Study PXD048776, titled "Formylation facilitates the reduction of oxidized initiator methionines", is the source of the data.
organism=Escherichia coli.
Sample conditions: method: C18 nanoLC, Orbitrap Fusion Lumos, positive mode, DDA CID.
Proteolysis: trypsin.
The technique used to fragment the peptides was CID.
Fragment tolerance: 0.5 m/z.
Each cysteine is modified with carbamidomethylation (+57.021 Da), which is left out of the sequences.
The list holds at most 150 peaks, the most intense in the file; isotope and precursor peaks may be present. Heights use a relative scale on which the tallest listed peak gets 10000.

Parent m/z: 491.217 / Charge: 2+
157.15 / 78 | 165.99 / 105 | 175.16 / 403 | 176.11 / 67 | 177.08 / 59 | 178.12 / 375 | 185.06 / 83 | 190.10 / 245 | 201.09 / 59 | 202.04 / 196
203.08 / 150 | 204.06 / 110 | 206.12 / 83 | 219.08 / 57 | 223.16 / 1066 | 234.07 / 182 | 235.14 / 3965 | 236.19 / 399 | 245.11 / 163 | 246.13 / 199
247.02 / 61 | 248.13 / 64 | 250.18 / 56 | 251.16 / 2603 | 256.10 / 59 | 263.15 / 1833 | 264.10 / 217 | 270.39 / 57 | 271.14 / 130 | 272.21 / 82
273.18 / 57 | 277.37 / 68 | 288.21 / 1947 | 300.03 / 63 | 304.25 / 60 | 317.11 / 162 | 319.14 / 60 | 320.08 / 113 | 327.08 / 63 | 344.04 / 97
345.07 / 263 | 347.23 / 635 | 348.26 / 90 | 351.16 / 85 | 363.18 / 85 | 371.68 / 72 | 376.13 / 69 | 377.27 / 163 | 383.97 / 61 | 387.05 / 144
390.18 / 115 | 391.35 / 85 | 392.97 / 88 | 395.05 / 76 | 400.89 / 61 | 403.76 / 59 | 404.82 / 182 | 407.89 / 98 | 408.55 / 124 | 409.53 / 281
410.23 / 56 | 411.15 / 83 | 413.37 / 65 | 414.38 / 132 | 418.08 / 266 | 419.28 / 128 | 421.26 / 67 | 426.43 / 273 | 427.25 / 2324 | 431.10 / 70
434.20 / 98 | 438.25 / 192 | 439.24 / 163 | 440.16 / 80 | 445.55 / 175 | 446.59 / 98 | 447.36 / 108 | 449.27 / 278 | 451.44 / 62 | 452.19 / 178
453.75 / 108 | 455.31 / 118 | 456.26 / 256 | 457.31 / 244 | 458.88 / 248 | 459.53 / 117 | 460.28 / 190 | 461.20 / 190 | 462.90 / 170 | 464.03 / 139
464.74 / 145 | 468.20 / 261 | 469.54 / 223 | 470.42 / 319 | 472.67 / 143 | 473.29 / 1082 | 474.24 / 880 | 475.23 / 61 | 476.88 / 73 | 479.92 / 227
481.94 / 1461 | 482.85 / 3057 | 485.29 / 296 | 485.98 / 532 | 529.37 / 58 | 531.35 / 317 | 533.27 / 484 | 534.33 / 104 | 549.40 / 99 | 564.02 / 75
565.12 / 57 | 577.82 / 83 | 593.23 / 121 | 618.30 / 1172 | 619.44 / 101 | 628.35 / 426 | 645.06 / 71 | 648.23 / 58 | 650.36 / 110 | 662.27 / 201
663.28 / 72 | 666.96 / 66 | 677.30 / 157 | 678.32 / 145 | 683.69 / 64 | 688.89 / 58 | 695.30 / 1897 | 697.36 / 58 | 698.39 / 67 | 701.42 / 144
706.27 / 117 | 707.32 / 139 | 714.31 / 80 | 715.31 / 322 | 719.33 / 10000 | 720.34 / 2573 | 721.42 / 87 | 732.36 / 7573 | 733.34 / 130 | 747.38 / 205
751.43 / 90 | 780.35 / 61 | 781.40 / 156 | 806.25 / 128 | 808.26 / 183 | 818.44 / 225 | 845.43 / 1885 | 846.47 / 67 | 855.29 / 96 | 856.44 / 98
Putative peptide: YVGEDNER (confidence 99%)
PTMs: none
Formula: C40H60N12O17
Matched intensity: 32%
Bonds covered: 6 of 7
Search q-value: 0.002
Taxon: Escherichia coli
Observed mass: 980.419 Da
Ion assignments: {"175.16": "y1", "418.08": "y3", "533.27": "y4", "662.27": "y5", "719.33": "y6", "818.44": "y7", "263.15": "b2", "449.27": "b4", "235.14": "a2", "534.33": "y4 iso1", "663.28": "y5 iso1", "720.34": "y6 iso1"}